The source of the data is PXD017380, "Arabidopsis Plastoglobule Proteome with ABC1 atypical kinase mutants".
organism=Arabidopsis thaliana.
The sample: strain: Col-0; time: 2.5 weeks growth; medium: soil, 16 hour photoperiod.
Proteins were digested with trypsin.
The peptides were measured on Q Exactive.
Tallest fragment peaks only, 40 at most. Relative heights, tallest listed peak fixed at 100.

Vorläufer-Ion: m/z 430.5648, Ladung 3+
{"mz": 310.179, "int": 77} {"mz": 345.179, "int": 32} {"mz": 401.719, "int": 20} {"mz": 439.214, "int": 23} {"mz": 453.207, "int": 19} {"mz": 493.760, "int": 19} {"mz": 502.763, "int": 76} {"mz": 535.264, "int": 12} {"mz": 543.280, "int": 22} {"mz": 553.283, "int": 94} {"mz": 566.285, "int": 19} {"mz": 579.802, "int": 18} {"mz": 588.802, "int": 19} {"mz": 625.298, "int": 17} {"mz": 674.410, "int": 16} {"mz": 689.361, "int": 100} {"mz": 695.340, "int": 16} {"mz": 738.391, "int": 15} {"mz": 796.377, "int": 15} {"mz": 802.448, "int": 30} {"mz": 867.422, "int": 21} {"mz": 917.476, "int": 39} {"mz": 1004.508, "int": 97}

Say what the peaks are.
y2 310.179
y3 439.214
y5 689.361
y5^2 345.179
y6 802.448
y6^2 401.719
y7 917.476
y8 1004.508
y8^2 502.763
y9^2 553.283
y10^2 588.802
b7 738.391
y8-H2O^2 493.760
y10-H2O^2 579.802

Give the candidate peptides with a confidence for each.
IATSDIHLEYK (very strong, 99%)

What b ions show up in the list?
b7.

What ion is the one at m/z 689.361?
m/z 689.361: y5, the last 5 residues (HLEYK), charge 1+.